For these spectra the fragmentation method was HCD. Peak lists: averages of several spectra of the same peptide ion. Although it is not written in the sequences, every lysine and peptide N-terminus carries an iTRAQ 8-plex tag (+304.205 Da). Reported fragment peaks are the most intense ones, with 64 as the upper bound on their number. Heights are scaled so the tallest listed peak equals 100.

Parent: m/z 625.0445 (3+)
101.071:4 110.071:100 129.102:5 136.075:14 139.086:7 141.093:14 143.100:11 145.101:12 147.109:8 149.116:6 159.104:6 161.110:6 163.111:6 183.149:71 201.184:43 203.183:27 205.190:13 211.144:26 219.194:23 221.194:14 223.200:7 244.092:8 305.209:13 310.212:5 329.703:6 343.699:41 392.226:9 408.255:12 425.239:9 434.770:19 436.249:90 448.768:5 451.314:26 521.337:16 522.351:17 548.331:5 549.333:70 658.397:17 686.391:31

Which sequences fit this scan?
MIHPIVDQLAK (prob. 0.99)

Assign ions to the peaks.
imm. Q at 101.071; imm. H at 110.071; PI-CO internal at 183.149; PI internal at 211.144; DQ internal at 244.092; whole tag at 305.209; PIV internal at 310.212; b3++ at 343.699; b4++ at 392.226; a1 at 408.255; PIVD internal at 425.239; b1 at 436.249; b5++ at 448.768; y1 at 451.314; a2 at 521.337; y2 at 522.351; b2 at 549.333; a3 at 658.397; b3 at 686.391